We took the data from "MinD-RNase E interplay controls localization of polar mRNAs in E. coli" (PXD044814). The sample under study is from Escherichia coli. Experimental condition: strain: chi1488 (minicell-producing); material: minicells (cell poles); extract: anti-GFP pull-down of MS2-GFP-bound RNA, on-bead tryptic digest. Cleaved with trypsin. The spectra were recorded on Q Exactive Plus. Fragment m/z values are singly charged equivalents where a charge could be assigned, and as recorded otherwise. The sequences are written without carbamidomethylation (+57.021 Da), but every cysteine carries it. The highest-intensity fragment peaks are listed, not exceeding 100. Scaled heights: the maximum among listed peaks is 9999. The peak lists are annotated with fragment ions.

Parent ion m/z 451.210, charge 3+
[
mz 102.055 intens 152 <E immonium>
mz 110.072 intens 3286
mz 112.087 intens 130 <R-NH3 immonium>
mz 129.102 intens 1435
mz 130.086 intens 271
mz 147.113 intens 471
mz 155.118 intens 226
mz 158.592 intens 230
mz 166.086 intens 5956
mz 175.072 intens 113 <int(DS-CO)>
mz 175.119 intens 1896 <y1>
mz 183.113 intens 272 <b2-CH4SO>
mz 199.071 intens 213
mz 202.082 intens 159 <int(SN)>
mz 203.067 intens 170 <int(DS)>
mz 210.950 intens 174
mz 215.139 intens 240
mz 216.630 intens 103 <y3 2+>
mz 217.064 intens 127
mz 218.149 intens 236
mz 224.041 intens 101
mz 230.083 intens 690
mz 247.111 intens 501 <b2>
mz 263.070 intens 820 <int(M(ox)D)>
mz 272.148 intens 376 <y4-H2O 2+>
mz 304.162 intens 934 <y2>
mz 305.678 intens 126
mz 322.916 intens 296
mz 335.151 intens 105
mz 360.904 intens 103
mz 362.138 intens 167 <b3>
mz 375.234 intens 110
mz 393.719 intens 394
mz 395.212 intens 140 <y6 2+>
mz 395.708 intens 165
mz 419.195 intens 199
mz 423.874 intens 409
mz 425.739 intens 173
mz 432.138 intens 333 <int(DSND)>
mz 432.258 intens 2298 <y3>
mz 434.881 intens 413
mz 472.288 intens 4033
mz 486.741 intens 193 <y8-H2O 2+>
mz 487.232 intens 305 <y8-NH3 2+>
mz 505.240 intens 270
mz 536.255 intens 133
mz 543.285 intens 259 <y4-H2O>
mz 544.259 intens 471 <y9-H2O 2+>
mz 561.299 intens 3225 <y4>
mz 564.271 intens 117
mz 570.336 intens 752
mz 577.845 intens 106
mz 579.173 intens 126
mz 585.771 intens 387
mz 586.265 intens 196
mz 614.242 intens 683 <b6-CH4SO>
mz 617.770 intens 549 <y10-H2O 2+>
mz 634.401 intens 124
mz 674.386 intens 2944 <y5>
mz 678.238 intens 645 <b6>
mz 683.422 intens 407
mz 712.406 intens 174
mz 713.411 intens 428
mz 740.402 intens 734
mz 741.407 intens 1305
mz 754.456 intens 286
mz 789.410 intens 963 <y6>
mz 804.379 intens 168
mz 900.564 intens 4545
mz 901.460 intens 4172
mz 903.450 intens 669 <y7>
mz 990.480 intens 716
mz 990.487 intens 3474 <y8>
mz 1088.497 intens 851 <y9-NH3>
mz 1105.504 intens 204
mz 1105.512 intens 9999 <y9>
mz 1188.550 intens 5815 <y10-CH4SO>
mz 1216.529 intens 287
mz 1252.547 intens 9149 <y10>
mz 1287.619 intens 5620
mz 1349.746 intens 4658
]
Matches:
1. VM(ox)DSNDLEKER	99%
Calculated mass: 1350.6085 Da
Cleavages seen: 10 of 10
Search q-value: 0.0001
Source protein: Large ribosomal subunit assembly factor BipA (bipA, P0A3B3)